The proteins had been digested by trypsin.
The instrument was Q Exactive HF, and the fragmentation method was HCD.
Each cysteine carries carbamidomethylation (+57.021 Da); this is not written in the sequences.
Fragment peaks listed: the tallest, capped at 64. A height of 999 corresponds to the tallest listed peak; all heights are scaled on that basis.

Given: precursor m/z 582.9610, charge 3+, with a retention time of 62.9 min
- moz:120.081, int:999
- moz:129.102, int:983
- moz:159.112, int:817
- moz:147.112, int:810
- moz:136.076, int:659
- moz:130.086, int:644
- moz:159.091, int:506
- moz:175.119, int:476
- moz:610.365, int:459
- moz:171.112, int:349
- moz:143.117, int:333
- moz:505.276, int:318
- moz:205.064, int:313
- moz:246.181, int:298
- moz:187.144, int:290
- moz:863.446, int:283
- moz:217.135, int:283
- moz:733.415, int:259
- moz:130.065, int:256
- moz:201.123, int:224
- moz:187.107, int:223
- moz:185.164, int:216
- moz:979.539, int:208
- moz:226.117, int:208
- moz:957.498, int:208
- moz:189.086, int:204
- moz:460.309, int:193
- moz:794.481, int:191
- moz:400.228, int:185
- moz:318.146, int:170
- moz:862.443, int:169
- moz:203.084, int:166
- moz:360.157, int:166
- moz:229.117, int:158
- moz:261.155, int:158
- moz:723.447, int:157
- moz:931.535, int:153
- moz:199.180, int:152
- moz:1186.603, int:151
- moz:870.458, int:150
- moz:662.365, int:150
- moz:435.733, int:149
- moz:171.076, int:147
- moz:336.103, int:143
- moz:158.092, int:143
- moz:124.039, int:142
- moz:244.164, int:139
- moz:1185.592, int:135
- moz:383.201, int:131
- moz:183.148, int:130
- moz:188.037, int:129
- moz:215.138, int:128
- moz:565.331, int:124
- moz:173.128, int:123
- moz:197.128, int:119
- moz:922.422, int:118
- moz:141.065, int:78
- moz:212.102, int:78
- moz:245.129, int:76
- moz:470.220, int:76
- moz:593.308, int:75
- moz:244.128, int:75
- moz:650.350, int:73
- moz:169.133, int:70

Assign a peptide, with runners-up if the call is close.
LGM[+15.9949]MIDLSHASDTLVK
Probability: 90%
Alternative assignments: LGMM[+15.9949]IDLSHASDTLVK (5%)

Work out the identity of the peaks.
129.102 y1-H2O; 130.086 y1-NH3; 143.117 a2; 147.112 y1; 171.112 b2; 246.181 y2; 318.146 b3; 336.103 int GM[+15.9949]M; 360.157 int MID; 435.733 y8(2+); 460.309 y4; 593.308 y11(2+); 662.365 y6; 733.415 y7; 870.458 y8; 957.498 y9; 1185.592 y11; 1186.603 y11 13C

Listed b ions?
b2 and b3.